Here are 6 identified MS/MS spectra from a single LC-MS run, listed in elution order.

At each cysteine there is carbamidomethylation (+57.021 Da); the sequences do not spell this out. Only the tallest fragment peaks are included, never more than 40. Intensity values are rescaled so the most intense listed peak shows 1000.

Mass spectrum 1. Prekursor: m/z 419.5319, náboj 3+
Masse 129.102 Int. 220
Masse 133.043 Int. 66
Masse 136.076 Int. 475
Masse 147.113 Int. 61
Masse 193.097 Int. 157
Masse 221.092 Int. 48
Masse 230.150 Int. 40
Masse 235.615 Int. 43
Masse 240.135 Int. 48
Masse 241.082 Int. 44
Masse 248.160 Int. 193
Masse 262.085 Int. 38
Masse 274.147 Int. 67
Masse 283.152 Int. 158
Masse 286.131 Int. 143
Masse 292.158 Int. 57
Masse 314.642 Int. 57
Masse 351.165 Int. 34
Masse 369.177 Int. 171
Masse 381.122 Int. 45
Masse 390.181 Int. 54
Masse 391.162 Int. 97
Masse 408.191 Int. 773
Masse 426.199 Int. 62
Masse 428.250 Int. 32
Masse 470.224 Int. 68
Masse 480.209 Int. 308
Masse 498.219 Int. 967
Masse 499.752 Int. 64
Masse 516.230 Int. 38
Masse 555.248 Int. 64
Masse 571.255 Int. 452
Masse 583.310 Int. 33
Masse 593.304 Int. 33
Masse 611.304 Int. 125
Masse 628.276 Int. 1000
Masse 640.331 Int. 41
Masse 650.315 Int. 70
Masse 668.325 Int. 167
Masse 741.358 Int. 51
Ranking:
1. EEKELGYCTK [0.99]
Elemental formula: C53H85N13O20S | Matched intensity: 84%
What each peak is: 129.102 -> y1-H2O, 133.043 -> C(cam) immonium, 136.076 -> Y immonium, 147.113 -> y1, 193.097 -> int. GY-CO, 221.092 -> int. GY, 230.150 -> y2-H2O, 241.082 -> b2-H2O, 248.160 -> y2, 262.085 -> int. CT, 286.131 -> y4 2+, 314.642 -> y5 2+, 369.177 -> b3-H2O, 381.122 -> int. GYC, 390.181 -> y3-H2O, 391.162 -> y3-NH3, 408.191 -> y3, 428.250 -> int. KELG, 498.219 -> b4-H2O, 499.752 -> y8 2+, 516.230 -> b4, 571.255 -> y4, 611.304 -> b5-H2O, 628.276 -> y5, 668.325 -> b6-H2O, 741.358 -> y6

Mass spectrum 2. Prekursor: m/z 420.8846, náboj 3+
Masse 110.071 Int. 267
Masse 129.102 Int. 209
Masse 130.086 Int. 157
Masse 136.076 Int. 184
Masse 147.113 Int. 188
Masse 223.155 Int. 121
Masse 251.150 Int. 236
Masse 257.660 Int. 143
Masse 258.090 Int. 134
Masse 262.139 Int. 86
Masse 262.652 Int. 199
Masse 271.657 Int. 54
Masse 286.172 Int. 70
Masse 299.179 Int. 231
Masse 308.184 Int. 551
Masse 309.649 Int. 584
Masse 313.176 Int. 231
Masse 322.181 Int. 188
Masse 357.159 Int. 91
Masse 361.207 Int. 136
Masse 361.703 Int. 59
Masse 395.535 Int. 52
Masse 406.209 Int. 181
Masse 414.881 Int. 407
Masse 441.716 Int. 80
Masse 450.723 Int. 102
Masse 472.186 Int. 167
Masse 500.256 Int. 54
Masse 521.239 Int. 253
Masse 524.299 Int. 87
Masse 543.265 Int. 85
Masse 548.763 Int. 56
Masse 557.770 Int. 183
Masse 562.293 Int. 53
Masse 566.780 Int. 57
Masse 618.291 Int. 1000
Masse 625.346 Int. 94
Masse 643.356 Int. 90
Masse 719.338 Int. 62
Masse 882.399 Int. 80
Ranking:
1. HLKYTPCVDK [0.99]
Elemental formula: C56H89N15O16S | Matched intensity: 81%
What each peak is: 110.071 -> H immonium, 129.102 -> y1-H2O, 130.086 -> y1-NH3, 136.076 -> Y immonium, 147.113 -> y1, 223.155 -> a2, 251.150 -> b2, 258.090 -> int. PC, 262.139 -> y2, 262.652 -> b4-H2O 2+, 271.657 -> b4 2+, 309.649 -> y5 2+, 313.176 -> b5-H2O 2+, 322.181 -> b5 2+, 357.159 -> int. PCV, 361.207 -> y3, 361.703 -> b6-H2O 2+, 414.881 -> precursor-H2O 3+, 441.716 -> b7-H2O 2+, 450.723 -> b7 2+, 472.186 -> int. PCVD, 500.256 -> b8 2+, 521.239 -> y4, 524.299 -> b4-H2O, 548.763 -> b9-H2O 2+, 557.770 -> b9 2+, 562.293 -> y9 2+, 618.291 -> y5, 625.346 -> b5-H2O, 643.356 -> b5, 719.338 -> y6, 882.399 -> y7

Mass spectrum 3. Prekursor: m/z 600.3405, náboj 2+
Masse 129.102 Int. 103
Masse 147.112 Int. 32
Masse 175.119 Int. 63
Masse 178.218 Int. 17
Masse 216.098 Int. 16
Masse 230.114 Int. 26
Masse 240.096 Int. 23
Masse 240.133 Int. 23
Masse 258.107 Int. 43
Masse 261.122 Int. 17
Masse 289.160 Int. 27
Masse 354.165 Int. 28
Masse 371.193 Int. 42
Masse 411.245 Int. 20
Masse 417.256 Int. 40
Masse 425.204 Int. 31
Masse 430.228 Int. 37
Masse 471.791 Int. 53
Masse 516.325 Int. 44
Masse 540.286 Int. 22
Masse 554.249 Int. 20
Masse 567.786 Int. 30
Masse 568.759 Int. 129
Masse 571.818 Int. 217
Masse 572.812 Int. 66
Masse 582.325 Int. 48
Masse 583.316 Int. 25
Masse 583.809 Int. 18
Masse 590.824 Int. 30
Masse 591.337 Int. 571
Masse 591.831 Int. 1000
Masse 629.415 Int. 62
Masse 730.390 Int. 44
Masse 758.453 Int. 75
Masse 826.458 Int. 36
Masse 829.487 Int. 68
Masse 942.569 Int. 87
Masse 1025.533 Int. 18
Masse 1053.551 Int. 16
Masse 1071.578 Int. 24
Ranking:
1. QELAELVKNR [0.99]
Elemental formula: C51H90N16O17 | Matched intensity: 70%
What each peak is: 175.119 -> y1, 230.114 -> a2, 240.096 -> b2-H2O, 258.107 -> b2, 289.160 -> y2, 354.165 -> b3-NH3, 371.193 -> b3, 417.256 -> y3, 425.204 -> b4-NH3, 471.791 -> y8 2+, 516.325 -> y4, 554.249 -> b5-NH3, 591.337 -> precursor-H2O 2+, 591.831 -> precursor-NH3 2+, 629.415 -> y5, 758.453 -> y6, 829.487 -> y7, 942.569 -> y8

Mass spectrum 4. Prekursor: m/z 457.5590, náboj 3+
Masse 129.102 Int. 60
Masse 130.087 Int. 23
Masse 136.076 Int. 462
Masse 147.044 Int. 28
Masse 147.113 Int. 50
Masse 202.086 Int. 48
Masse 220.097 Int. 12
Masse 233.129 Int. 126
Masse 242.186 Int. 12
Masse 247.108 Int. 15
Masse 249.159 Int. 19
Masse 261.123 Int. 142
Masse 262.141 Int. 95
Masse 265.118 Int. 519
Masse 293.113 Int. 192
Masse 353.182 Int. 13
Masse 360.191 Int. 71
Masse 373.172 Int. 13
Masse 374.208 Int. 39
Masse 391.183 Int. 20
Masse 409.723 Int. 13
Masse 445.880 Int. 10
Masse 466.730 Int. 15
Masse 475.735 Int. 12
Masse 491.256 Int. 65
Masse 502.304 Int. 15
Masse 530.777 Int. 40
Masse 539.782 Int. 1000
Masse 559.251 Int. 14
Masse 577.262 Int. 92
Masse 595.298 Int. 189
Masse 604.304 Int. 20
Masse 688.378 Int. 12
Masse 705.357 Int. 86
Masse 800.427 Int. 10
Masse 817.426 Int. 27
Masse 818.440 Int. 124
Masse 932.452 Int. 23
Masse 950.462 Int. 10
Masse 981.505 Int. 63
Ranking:
1. YEPYIKWEDK [0.99]
Elemental formula: C66H91N13O19 | Matched intensity: 95%
What each peak is: 129.102 -> y1-H2O, 130.087 -> y1-NH3, 136.076 -> Y immonium, 147.113 -> y1, 233.129 -> int. PY-CO, 242.186 -> int. IK, 261.123 -> int. PY, 262.141 -> y2, 265.118 -> a2, 293.113 -> b2, 353.182 -> y5 2+, 360.191 -> y8 3+, 373.172 -> y3-H2O, 374.208 -> int. PYI, 391.183 -> y3, 409.723 -> y6 2+, 491.256 -> y7 2+, 502.304 -> int. PYIK, 530.777 -> y8-H2O 2+, 539.782 -> y8 2+, 559.251 -> y4-H2O, 577.262 -> y4, 595.298 -> y9-H2O 2+, 604.304 -> y9 2+, 688.378 -> int. PYIKW, 705.357 -> y5, 800.427 -> y6-H2O, 817.426 -> int. PYIKWE, 818.440 -> y6, 981.505 -> y7

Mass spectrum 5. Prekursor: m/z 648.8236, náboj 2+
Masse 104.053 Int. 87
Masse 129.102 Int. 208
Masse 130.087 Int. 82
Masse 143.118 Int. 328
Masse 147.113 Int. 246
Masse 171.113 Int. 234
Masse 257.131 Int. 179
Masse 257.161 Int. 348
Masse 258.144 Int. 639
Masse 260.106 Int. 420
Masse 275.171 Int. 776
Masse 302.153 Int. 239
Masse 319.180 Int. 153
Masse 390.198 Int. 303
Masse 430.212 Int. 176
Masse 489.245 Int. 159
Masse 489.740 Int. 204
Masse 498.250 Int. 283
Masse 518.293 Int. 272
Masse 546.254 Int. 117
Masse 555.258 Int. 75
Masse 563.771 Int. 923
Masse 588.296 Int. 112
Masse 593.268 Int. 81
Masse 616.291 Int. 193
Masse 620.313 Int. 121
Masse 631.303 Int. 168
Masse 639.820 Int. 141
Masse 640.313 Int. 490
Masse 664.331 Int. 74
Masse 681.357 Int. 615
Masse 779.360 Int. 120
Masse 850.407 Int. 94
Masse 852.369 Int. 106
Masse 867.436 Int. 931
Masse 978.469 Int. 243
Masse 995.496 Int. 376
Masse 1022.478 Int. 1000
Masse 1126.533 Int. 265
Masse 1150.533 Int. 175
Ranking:
1. GLMQWYKDQK [0.99]
Elemental formula: C59H89N15O16S | Matched intensity: 94%
What each peak is: 104.053 -> M immonium, 129.102 -> y1-H2O, 130.087 -> y1-NH3, 143.118 -> a2, 147.113 -> y1, 171.113 -> b2, 257.161 -> y2-H2O, 258.144 -> y2-NH3, 260.106 -> int. MQ, 275.171 -> y2, 302.153 -> b3, 390.198 -> y3, 430.212 -> b4, 489.245 -> y7-H2O 2+, 489.740 -> y7-NH3 2+, 498.250 -> y7 2+, 518.293 -> y4, 555.258 -> y8-NH3 2+, 563.771 -> y8 2+, 588.296 -> a5, 593.268 -> int. WYKD, 616.291 -> b5, 620.313 -> y9 2+, 639.820 -> precursor-H2O 2+, 640.313 -> precursor-NH3 2+, 664.331 -> y5-NH3, 681.357 -> y5, 779.360 -> b6, 850.407 -> y6-NH3, 867.436 -> y6, 978.469 -> y7-NH3, 995.496 -> y7, 1022.478 -> b8, 1126.533 -> y8, 1150.533 -> b9

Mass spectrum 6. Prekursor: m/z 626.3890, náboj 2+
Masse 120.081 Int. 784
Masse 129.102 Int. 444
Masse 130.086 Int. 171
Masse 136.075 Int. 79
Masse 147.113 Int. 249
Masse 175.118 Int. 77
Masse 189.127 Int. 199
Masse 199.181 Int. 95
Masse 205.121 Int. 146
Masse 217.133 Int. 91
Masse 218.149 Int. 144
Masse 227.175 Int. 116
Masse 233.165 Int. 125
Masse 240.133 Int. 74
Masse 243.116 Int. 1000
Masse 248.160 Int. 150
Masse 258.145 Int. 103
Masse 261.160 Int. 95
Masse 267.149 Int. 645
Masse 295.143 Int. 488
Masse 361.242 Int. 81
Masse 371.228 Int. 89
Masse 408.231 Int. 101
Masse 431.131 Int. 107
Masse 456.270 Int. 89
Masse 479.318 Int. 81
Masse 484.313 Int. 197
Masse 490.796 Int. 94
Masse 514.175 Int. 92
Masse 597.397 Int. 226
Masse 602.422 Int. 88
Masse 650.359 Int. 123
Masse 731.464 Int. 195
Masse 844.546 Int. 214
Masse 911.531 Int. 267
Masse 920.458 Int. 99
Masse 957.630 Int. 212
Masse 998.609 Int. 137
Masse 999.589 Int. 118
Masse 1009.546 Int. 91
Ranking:
1. FFLLEKILTK [0.99]
Elemental formula: C63H102N12O14 | Matched intensity: 62%
What each peak is: 120.081 -> F immonium, 129.102 -> y1-H2O, 130.086 -> y1-NH3, 147.113 -> y1, 199.181 -> int. LL-CO, 227.175 -> int. LL, 233.165 -> int. FL-CO, 240.133 -> int. EK-H2O, 248.160 -> y2, 258.145 -> int. EK, 261.160 -> int. FL, 267.149 -> a2, 295.143 -> b2, 361.242 -> y3, 371.228 -> int. LEK, 408.231 -> b3, 479.318 -> y8 2+, 484.313 -> int. LLEK, 602.422 -> y5, 650.359 -> b5, 731.464 -> y6, 844.546 -> y7, 957.630 -> y8

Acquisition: The sample: run type: standard. MS2 fragmentation method: HCD. These are synthetic peptides, not a digest.